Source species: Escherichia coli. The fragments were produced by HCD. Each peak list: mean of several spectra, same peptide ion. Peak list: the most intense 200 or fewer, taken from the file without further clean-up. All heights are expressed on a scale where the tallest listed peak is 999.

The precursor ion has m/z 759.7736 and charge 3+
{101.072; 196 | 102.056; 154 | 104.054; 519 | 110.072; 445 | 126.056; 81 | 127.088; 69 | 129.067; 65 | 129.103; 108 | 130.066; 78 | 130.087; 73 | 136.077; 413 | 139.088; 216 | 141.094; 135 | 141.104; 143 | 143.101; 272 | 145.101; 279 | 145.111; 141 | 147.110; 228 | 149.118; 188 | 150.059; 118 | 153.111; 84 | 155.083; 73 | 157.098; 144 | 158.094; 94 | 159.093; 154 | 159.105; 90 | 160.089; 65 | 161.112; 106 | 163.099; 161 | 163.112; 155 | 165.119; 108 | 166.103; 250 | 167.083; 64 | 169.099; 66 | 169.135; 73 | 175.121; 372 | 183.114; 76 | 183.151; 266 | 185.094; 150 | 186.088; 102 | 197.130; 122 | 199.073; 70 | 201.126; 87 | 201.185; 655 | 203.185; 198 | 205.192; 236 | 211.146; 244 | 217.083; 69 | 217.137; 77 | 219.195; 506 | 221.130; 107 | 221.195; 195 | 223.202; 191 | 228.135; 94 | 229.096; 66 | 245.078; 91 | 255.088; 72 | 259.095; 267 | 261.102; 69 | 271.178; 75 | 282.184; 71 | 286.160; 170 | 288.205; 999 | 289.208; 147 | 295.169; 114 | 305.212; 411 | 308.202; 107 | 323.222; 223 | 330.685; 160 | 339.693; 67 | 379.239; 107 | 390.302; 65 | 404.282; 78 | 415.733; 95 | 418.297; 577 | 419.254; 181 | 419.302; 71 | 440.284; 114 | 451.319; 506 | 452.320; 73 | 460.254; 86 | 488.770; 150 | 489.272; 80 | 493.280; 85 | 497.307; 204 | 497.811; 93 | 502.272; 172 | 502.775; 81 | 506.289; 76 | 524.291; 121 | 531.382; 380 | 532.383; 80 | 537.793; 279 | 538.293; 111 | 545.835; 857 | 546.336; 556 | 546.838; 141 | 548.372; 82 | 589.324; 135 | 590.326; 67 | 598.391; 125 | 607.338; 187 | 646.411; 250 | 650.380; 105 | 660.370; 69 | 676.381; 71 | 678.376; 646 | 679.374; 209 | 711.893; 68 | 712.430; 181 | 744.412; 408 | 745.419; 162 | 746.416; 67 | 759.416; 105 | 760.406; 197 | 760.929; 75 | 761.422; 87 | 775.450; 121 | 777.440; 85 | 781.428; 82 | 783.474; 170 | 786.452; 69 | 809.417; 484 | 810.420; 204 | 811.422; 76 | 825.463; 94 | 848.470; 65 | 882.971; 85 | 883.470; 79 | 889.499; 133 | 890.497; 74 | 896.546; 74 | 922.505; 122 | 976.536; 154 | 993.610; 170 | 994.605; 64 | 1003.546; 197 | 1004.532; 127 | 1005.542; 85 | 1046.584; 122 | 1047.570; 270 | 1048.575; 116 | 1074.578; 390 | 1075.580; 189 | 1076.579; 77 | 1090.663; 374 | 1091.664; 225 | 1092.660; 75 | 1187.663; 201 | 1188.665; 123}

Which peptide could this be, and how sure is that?
  (itraq8)-LLN(deam)ENNALPPLANFK(itraq8): 0.98

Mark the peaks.
102.056: imm. E | 282.184: int ALP | 305.212: cleaved tag | 308.202: int LPP | 379.239: int ALPP | 390.302: a(1) | 418.297: b(1) | 419.302: b(1) M+1 | 451.319: y(1) | 452.320: y(1) M+1 | 493.280: int PPLAN | 497.307: y(6)²⁺ | 497.811: y(6)²⁺ M+1 | 531.382: b(2) | 532.383: b(2) M+1 | 545.835: y(7)²⁺ | 546.336: y(7)²⁺ M+1 | 546.838: y(7)²⁺ M+2 | 598.391: y(2) | 646.411: b(3) | 712.430: y(3) | 775.450: b(4) | 783.474: y(4) | 889.499: b(5) | 890.497: b(5) M+1 | 896.546: y(5) | 993.610: y(6) | 994.605: y(6) M+1 | 1003.546: b(6) | 1004.532: b(6) M+1 | 1005.542: b(6) M+2 | 1046.584: a(7) | 1074.578: b(7) | 1075.580: b(7) M+1 | 1076.579: b(7) M+2 | 1090.663: y(7) | 1091.664: y(7) M+1 | 1092.660: y(7) M+2 | 1187.663: b(8) | 1188.665: b(8) M+1

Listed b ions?
b1, b2, b3, b4, b5, b6, b7 and b8.

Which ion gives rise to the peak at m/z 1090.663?
The ion y(7) gives the peak at m/z 1090.663; it corresponds to the last 7 residues (PPLANFK), charge 1+.

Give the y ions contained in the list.
y1, y2, y3, y4, y5, y6 and y7.

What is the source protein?
Phosphoethanolamine transferase EptC (eptC, P0CB39), residues 215 to 229.